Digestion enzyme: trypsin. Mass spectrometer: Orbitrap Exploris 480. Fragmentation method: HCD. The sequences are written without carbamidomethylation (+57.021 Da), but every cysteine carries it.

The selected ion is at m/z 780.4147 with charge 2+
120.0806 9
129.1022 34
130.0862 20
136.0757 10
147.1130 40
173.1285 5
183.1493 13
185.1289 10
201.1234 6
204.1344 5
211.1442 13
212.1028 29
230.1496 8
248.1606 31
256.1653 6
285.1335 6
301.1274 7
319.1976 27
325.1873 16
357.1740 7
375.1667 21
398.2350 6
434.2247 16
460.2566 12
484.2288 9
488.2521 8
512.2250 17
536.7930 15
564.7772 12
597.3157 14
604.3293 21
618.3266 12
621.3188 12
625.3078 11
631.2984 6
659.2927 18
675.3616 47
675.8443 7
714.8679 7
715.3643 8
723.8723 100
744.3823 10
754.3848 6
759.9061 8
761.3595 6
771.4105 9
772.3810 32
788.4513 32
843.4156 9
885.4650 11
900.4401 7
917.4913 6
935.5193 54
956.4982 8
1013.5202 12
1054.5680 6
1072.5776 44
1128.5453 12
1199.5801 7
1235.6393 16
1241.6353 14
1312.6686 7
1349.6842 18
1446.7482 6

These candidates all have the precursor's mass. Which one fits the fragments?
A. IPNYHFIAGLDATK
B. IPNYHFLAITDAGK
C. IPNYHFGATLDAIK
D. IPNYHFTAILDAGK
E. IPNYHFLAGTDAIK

IPNYHFIAGLDATK, choice A. Per candidate, the matched b and y ions number 26 for A, 20 for B, 16 for C, 16 for D and 20 for E.

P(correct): 99%
Labelled peaks:
723.8723	y13++
935.5193	y9
675.3616	y7
1072.5776	y10
147.1130	y1
129.1022	y1-H2O
788.4513	y8
772.3810	b6
248.1606	y2
212.1028	int PN
319.1976	y3
604.3293	y6
375.1667	int PNY
130.0862	y1-NH3
659.2927	int PNYHF
1349.6842	y12
512.2250	int PNYH
1235.6393	y11
434.2247	y4
325.1873	b3
536.7930	y10++
597.3157	a5
1241.6353	b11
183.1493	a2
211.1442	b2
460.2566	a4
1013.5202	b9
621.3188	b11++
618.3266	y11++
625.3078	b5
885.4650	b7
136.0757	imm(Y)
744.3823	a6
185.1289	int IA
771.4105	p-H2O++
120.0806	imm(F)
488.2521	b4
715.3643	y13-NH3++
956.4982	b8
230.1496	y2-H2O
1312.6686	b12
714.8679	y13-H2O++
301.1274	int YH
357.1740	int AGLD
1446.7482	y13
1054.5680	y10-H2O
285.1335	int HF